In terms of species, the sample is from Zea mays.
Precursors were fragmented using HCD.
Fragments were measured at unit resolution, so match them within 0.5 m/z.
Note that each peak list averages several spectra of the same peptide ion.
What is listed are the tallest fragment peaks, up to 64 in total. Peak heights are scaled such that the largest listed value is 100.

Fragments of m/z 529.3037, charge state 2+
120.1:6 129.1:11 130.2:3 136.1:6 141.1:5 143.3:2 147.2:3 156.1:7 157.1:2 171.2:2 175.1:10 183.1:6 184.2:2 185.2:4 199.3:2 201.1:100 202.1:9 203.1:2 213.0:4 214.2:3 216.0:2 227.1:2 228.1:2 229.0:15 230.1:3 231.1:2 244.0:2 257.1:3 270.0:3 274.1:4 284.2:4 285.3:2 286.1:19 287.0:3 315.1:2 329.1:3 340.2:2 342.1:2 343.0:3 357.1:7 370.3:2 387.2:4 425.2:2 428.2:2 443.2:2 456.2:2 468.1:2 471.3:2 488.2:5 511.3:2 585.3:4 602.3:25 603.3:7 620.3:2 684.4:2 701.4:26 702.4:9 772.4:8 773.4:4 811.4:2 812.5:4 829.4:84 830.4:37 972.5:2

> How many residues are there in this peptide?
Length: 10 residues.

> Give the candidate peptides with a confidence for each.
DIGAVNTIVR 99%

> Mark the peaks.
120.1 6 ?
129.1 11 ?
130.2 3 ?
136.1 6 ?
141.1 5 ?
143.3 2 ?
147.2 3 ?
156.1 7 ?
157.1 2 ?
171.2 2 ?
175.1 10 y1
183.1 6 ?
184.2 2 ?
185.2 4 ?
199.3 2 ?
201.1 100 a2
202.1 9 ?
203.1 2 ?
213.0 4 ?
214.2 3 ?
216.0 2 ?
227.1 2 ?
228.1 2 ?
229.0 15 b2
230.1 3 ?
231.1 2 ?
244.0 2 ?
257.1 3 y2-NH3
270.0 3 ?
274.1 4 y2
284.2 4 ?
285.3 2 ?
286.1 19 b3
287.0 3 ?
315.1 2 ?
329.1 3 a4
340.2 2 ?
342.1 2 ?
343.0 3 ?
357.1 7 b4
370.3 2 ?
387.2 4 y3
425.2 2 ?
428.2 2 ?
443.2 2 ?
456.2 2 b5
468.1 2 ?
471.3 2 ?
488.2 5 y4
511.3 2 ?
585.3 4 y5-NH3
602.3 25 y5
603.3 7 y5 iso1
620.3 2 ?
684.4 2 y6-NH3
701.4 26 y6
702.4 9 y6 iso1
772.4 8 y7
773.4 4 y7 iso1
811.4 2 ?
812.5 4 y8-NH3
829.4 84 y8
830.4 37 y8 iso1
972.5 2 ?

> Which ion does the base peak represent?
m/z 201.1 is due to a2, that is, the first 2 residues (DI), charge 1+, minus CO.

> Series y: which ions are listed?
y1, y2, y3, y4, y5, y6, y7 and y8.